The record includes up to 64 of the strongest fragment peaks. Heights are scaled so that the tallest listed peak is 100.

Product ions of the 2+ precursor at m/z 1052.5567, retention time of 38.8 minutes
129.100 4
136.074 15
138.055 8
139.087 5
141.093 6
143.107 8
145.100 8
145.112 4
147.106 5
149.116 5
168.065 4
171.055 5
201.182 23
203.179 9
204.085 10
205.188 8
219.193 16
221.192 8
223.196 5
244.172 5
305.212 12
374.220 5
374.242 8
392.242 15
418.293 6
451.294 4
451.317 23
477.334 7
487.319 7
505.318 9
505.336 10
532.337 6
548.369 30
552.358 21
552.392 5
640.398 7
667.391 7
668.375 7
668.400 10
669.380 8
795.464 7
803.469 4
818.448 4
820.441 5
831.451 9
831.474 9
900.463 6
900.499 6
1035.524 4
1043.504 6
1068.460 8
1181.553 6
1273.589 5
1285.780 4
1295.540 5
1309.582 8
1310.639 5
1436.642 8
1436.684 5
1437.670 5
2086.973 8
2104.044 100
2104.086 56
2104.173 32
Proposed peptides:
1. [+304.2054]-LNTFGDEVFNDPK[+304.2054] [high]
Formula: C81[13C]14H146N22[15N]2O29; Theoretical neutral mass: 2103.1098 Da; Mass error: -5.2 ppm; Matched intensity: 13%; Bond coverage: 4 of 12; Neutral mass: 2103.099 Da; Order taken from the database: T3-D11
Labelled peaks: {"305.212": "tag ion", "418.293": "b1", "451.317": "y1", "532.337": "b2", "548.369": "y2", "820.441": "b5-NH3", "1310.639": "b9-NH3"}

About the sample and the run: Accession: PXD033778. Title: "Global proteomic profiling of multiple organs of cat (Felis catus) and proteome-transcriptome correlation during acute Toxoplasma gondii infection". Species sampled: Felis catus. Recorded for this sample: time: 7 days post-infection. Digestion enzyme: trypsin. Instrument used: TripleTOF 5600.